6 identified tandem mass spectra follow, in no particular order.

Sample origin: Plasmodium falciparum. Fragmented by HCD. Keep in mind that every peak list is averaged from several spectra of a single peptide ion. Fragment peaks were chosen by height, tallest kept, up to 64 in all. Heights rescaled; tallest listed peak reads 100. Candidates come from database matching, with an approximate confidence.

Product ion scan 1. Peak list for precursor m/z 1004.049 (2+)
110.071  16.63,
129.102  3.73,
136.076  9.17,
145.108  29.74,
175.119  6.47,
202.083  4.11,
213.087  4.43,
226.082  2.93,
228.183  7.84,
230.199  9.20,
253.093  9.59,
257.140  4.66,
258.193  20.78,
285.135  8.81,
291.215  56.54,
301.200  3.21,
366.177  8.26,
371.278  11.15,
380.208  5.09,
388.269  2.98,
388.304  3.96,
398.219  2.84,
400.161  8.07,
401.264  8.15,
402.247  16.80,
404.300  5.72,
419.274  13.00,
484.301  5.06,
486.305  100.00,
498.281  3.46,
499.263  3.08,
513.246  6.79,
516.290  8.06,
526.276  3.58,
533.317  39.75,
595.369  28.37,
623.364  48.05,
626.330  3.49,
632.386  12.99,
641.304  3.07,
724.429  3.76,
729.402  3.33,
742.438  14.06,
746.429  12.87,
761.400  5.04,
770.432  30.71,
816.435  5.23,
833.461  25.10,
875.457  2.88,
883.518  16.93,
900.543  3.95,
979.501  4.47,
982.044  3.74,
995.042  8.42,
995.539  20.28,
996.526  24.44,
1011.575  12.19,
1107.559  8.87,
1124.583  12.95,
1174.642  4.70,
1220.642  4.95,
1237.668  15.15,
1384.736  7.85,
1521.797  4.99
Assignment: [iTRAQ4plex]-IIDHFLQYSNVNQK[iTRAQ4plex]
Probability: 99%
Theoretical neutral mass: 2006.0829 Da
Annotated peaks: imm. H at 110.071; imm. Y at 136.076; whole tag at 145.108; int(SN) at 202.083; a1 at 230.199; int(DH) at 253.093; int(HF-28) at 257.140; b1 at 258.193; int(HF) at 285.135; y1 at 291.215; int(IDH) at 366.177; b2 at 371.278; int(HFL) at 398.219; int(DHF) at 400.161; y2-18 at 401.264; y2-17 at 402.247; y2 at 419.274; b3 at 486.305; int(IDHF) at 513.246; y3-17 at 516.290; int(HFLQ) at 526.276; y3 at 533.317; a4 at 595.369; b4 at 623.364; y4 at 632.386; y5-17 at 729.402; a5 at 742.438; y5 at 746.429; y11(2+) at 761.400; b5 at 770.432; y6-17 at 816.435; y6 at 833.461; y13(2+) at 875.457; b6 at 883.518; y7-17 at 979.501; precursor-18(2+) at 995.042; precursor-17(2+) at 995.539; y7 at 996.526; b7 at 1011.575; y8-17 at 1107.559; y8 at 1124.583; b8 at 1174.642; y9-17 at 1220.642; y9 at 1237.668; y10 at 1384.736; y11 at 1521.797

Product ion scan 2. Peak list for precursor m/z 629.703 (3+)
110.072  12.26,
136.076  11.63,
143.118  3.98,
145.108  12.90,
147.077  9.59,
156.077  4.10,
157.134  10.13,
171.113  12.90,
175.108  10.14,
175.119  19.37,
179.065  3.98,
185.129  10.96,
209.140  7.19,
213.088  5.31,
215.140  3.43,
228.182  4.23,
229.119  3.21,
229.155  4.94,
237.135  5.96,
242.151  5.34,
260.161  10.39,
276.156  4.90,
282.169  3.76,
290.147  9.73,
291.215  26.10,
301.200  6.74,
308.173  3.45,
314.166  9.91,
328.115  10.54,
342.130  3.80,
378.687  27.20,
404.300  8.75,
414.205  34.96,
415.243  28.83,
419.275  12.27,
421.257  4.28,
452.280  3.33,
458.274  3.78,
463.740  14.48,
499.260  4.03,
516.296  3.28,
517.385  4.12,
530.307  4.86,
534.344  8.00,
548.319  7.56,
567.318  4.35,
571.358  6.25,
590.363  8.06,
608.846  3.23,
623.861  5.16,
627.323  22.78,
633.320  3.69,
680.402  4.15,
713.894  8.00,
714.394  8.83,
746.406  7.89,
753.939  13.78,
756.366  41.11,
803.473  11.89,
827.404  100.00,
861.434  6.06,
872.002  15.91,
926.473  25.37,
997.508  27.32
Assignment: [iTRAQ4plex]-HVFIIK[iTRAQ4plex]DITLEDR
Probability: 90%
Theoretical neutral mass: 1886.0869 Da
Annotated peaks: imm. H at 110.072; whole tag at 145.108; y1 at 175.119; b1 at 282.169; y2 at 290.147; y8(2+) at 567.318; b7(2+) at 571.358; y9(2+) at 623.861; y5 at 633.320; y10(2+) at 680.402; y6 at 746.406; y11(2+) at 753.939; y12(2+) at 803.473; y7 at 861.434

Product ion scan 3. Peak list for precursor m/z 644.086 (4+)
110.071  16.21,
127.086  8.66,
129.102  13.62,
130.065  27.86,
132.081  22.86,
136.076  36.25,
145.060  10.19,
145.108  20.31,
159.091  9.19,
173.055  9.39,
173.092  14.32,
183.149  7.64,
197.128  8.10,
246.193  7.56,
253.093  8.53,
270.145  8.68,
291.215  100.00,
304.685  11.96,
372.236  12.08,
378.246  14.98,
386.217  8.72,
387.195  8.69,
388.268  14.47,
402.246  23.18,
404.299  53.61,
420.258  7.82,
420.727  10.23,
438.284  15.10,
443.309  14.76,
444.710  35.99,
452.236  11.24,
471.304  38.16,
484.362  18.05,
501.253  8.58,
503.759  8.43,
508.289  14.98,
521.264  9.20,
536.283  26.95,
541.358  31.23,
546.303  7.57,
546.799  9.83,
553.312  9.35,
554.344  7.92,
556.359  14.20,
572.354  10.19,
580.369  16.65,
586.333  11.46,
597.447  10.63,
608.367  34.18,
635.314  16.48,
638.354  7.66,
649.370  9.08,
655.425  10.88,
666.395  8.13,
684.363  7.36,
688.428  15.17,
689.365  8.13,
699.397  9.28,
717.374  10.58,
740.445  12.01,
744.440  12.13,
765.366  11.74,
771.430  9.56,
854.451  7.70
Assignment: [iTRAQ4plex]-INVHYC[Carbamidomethyl]PLSWDLNEFHIK[iTRAQ4plex]
Probability: 99%
Theoretical neutral mass: 2572.3140 Da
Annotated peaks: imm. H at 110.071; imm. Y at 136.076; whole tag at 145.108; imm. W at 159.091; y1 at 291.215; b4(2+) at 304.685; b2 at 372.236; b5(2+) at 386.217; y2 at 404.299; a3 at 443.309; b3 at 471.304; y3 at 541.358; a4 at 580.369; b4 at 608.367; y4 at 688.428; b11(2+) at 765.366; b5 at 771.430

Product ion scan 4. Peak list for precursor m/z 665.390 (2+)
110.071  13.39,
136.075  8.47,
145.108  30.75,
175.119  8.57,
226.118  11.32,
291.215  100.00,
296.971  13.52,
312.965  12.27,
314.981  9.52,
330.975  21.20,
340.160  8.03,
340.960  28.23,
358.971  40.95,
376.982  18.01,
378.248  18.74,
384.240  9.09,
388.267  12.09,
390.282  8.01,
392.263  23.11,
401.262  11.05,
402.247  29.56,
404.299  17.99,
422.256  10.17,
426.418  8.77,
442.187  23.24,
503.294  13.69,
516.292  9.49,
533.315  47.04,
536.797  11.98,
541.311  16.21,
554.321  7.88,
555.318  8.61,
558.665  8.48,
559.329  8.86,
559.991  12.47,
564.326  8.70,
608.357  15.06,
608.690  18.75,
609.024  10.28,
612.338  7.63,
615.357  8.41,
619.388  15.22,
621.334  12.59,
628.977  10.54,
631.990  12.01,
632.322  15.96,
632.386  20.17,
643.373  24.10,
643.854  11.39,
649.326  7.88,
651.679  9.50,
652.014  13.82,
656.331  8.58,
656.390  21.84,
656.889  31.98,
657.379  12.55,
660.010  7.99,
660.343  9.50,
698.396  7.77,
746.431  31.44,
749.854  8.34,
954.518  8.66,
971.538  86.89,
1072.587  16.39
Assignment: [iTRAQ4plex]-ITPQNVNQK[iTRAQ4plex]
Probability: 99%
Theoretical neutral mass: 1328.7656 Da
Annotated peaks: whole tag at 145.108; y1 at 291.215; int(PQN) at 340.160; y2-18 at 401.262; y2-17 at 402.247; y3-17 at 516.292; y3 at 533.315; y8(2+) at 536.797; y4-17 at 615.357; y4 at 632.386; precursor-18(2+) at 656.390; precursor-18(2+) M+1 at 656.889; precursor-18(2+) M+2 at 657.379; b5 at 698.396; y5 at 746.431; y7-17 at 954.518; y7 at 971.538; y8 at 1072.587

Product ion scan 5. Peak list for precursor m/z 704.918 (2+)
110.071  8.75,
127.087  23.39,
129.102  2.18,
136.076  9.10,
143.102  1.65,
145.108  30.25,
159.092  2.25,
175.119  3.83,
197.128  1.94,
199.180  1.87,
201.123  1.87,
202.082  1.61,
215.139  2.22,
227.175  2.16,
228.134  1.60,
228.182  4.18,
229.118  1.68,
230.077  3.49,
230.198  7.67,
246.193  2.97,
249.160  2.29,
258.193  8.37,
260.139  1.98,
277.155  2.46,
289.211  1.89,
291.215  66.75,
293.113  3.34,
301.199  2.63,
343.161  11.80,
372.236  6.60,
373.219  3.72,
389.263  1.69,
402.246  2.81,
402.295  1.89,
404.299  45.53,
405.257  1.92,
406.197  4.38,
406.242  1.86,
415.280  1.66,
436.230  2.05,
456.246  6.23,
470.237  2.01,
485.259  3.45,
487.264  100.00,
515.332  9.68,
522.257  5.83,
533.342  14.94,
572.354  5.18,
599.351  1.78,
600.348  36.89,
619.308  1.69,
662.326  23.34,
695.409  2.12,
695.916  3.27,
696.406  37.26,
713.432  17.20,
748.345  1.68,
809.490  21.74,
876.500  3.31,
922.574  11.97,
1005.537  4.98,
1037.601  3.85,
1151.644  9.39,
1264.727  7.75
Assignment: [iTRAQ4plex]-INDIIYEIK[iTRAQ4plex]
Probability: 99%
Theoretical neutral mass: 1407.8217 Da
Annotated peaks: imm. Y at 136.076; whole tag at 145.108; int(II-28) at 199.180; int(DI-28) at 201.123; int(ND-28) at 202.082; int(II) at 227.175; int(DI) at 229.118; int(ND) at 230.077; a1 at 230.198; int(IY-28) at 249.160; b1 at 258.193; int(IY) at 277.155; y1 at 291.215; int(YE) at 293.113; int(NDI) at 343.161; b2 at 372.236; y2 at 404.299; int(IYE) at 406.197; int(NDII) at 456.246; b3-17 at 470.237; b3 at 487.264; y3-18 at 515.332; y3 at 533.342; a4 at 572.354; b4 at 600.348; precursor-18(2+) at 695.916; y4 at 696.406; b5 at 713.432; y5 at 809.490; b6 at 876.500; y6 at 922.574; b7 at 1005.537; y7 at 1037.601; y8 at 1151.644

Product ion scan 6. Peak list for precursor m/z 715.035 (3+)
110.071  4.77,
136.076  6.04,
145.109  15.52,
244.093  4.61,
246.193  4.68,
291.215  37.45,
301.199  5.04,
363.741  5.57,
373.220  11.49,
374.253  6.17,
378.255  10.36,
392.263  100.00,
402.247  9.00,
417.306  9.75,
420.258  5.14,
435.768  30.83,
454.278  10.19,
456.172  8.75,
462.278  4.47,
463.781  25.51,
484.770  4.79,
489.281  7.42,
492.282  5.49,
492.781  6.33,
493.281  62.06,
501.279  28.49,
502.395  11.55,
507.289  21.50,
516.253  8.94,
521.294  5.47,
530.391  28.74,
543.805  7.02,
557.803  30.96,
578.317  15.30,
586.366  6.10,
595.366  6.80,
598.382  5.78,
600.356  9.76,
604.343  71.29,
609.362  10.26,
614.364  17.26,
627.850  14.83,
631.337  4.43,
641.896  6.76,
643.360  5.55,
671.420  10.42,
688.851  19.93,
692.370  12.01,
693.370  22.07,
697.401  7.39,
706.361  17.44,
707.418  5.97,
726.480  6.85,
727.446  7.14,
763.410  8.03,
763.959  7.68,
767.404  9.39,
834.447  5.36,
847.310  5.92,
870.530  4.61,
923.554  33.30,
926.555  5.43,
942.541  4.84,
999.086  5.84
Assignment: [iTRAQ4plex]-K[iTRAQ4plex]IPQDDEFDYPDTK[iTRAQ4plex]
Probability: 99%
Theoretical neutral mass: 2142.0846 Da
Annotated peaks: imm. Y at 136.076; whole tag at 145.109; int(QD) at 244.093; y1 at 291.215; y2-18 at 374.253; b4(2+) at 378.255; y2 at 392.263; b1 at 417.306; b5(2+) at 435.768; int(PQDD) at 456.172; b6-17(2+) at 484.770; y3-18 at 489.281; b6(2+) at 493.281; a2 at 502.395; y3 at 507.289; b2 at 530.391; b7(2+) at 557.803; y4 at 604.343; b8(2+) at 631.337; b9(2+) at 688.851; y5 at 767.404; b5 at 870.530